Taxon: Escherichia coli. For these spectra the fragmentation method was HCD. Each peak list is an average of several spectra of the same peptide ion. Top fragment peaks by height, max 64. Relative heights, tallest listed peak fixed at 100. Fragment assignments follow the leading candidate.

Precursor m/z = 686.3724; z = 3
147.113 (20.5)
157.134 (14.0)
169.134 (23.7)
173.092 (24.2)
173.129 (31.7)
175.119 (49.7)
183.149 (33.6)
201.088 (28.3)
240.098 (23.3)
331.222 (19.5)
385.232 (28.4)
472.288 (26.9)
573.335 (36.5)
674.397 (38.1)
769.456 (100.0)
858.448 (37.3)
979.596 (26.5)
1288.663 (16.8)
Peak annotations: 769.46 [y7], 175.12 [y1], 573.34 [y5], 385.23 [y7^2], 201.09 [b2], 472.29 [y4], 979.60 [y9], 173.09 [a2], 1288.66 [b11]
Candidate: AEYESDRKVPLPVTPSLR, probable
Modifications: none; Share of listed intensity explained: 58%; Bonds covered: 6 of 17; Organism: Escherichia coli; Residues the ladder does not order: A1-E2, Y3-V9, P10-L11, P12-V13, P15-L17